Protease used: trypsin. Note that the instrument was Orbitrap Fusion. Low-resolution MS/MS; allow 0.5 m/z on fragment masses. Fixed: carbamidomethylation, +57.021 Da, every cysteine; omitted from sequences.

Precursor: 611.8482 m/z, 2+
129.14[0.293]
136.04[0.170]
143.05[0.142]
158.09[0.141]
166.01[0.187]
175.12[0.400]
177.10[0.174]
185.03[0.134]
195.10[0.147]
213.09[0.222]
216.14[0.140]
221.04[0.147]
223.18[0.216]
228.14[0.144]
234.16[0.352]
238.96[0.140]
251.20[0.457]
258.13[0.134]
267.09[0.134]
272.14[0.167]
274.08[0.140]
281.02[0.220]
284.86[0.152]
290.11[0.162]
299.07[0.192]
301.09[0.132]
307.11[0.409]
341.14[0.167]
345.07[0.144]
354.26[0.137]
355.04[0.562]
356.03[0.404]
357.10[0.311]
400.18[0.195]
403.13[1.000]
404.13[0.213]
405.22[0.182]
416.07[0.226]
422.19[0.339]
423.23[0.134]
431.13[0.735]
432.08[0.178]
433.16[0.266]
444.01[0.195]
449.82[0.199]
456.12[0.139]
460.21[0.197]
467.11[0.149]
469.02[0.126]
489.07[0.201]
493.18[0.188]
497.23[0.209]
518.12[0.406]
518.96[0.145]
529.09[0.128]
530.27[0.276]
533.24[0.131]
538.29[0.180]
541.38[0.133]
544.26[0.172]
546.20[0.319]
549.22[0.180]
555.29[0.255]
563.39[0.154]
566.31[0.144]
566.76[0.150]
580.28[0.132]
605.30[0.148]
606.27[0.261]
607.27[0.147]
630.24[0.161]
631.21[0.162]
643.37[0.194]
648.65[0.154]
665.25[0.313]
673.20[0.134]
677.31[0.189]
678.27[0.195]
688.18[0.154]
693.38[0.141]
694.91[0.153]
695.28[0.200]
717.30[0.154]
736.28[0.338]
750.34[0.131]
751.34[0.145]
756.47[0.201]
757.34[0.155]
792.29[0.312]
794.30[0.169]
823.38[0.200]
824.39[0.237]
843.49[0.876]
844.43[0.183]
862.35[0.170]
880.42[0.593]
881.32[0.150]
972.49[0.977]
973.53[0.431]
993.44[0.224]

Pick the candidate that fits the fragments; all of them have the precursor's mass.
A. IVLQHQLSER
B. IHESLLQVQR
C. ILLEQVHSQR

Pick B, IHESLLQVQR. Per candidate, the matched b and y ions number 4 for A, 12 for B and 3 for C.

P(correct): 0.99
Identified fragments: 972.49 -> y8+ | 843.49 -> y7+ | 251.20 -> b2+ | 973.53 -> y8+ isotope | 175.12 -> y1+ | 422.19 -> y7++ | 530.27 -> y4+ | 223.18 -> a2+ | 756.47 -> y6+ | 643.37 -> y5+ | 844.43 -> y7+ isotope | 693.38 -> b6+ | 158.09 -> y1-NH3+ | 580.28 -> b5+